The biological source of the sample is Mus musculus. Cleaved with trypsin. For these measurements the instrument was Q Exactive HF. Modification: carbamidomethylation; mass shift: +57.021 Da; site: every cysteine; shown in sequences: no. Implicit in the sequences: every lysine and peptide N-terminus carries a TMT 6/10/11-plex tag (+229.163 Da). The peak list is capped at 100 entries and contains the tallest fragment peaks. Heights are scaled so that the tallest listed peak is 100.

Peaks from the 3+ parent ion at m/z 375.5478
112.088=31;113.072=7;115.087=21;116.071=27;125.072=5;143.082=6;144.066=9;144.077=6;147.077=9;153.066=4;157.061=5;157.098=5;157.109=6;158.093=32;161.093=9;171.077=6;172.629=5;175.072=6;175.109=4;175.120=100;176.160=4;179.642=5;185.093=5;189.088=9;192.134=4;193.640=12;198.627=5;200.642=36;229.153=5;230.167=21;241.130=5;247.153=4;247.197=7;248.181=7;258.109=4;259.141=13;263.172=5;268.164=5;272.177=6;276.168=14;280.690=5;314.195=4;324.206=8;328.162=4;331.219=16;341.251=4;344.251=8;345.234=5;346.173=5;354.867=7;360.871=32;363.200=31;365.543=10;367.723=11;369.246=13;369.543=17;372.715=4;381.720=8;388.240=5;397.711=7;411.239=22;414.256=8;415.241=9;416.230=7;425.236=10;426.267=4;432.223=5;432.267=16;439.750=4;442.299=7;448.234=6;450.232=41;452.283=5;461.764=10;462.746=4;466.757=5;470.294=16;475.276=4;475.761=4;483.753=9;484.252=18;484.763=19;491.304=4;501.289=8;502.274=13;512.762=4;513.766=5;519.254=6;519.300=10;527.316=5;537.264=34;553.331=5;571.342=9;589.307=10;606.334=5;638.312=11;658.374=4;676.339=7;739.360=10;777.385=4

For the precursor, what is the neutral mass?
It is 1123.622 Da, since (m/z − 1.00728) × 3 gives that value.

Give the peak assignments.
* 175.120 = y1 +R
* 276.168 = y2 +T
* 363.200 = y3 +S
* 450.232 = y4 +S
* 537.264 = y5 +S
* 638.312 = y6 +T
* 739.360 = y7 +T
* 193.640 = b1 2+ +R
* 381.720 = b5 2+
* 425.236 = b6 2+ +S
* 475.761 = b7 2+ +T
* 157.109 = y1-H2O
* 158.093 = y1-NH3
* 259.141 = y2-NH3
* 346.173 = y3-NH3
* 432.223 = y4-H2O
* 519.254 = y5-H2O
* 470.294 = b2-NH3
* 571.342 = b3-NH3
* 658.374 = b4-NH3
* 372.715 = b5-H2O 2+
* 416.230 = b6-H2O 2+
* 466.757 = b7-H2O 2+
* 369.543 = parent-H2O 3+
* 112.088 = imm R-NH3

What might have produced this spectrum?
RTTSSSTR (0.90)

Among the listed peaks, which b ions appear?
b1, b5, b6 and b7.